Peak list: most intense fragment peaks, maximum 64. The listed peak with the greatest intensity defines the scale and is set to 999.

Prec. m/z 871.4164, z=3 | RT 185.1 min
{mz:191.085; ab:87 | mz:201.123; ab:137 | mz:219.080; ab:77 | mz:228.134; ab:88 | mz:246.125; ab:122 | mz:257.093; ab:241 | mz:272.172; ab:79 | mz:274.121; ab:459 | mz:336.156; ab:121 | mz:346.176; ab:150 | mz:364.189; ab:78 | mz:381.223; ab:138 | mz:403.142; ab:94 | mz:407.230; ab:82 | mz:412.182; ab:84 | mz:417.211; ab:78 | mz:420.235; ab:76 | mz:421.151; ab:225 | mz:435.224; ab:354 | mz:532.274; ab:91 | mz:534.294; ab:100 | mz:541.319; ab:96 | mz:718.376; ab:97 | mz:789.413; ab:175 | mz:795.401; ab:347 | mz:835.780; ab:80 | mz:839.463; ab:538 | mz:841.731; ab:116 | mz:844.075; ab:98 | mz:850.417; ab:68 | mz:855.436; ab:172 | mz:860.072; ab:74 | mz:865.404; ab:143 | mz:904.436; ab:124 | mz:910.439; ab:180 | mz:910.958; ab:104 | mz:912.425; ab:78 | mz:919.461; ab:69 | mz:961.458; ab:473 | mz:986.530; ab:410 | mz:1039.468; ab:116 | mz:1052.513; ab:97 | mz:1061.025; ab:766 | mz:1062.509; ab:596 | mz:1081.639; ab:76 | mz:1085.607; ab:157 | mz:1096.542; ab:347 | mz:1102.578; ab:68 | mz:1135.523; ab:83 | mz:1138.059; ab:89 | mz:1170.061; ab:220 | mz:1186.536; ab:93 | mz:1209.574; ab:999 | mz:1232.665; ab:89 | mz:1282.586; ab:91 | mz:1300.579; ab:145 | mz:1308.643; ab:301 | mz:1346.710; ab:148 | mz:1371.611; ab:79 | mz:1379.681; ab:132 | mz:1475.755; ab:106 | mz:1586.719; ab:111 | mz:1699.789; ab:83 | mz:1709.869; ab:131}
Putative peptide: AW[Oxidation]M[Oxidation]APADQPHENFVFPEEVLPR [0.75]; or another sequence or form [0.25]
Precursor neutral mass: 2611.227 Da
Peak labels: 272.172 [y2], 839.463 [y7], 420.235 [y7++], 986.530 [y8], 1085.607 [y9], 1232.665 [y10], 1346.710 [y11], 1475.755 [y12], 1709.869 [y14], 855.436 [y14++], 919.461 [y15++], 1061.025 [y18++], 1096.542 [y19++], 1170.061 [y20++], 274.121 [b2], 421.151 [b3], 534.294 [y9-H2O++], 910.958 [y15-NH3++], 1052.513 [y18-NH3++], 1138.059 [y20-CH4SO++], 403.142 [b3-H2O], 246.125 [a2], 865.404 [precursor-H2O+++], 191.085 [internal-M[Oxidation]A-CO], 219.080 [internal-M[Oxidation]A], 412.182 [internal-PADQ]

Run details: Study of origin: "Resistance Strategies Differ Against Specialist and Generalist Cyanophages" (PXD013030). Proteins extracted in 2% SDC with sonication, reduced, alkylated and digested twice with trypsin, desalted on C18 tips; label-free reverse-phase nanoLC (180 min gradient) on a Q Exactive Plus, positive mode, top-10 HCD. Conditions of this sample: organism: Synechococcus; treatment: cyanophage infection. Protease used: trypsin. Fragmentation method: HCD.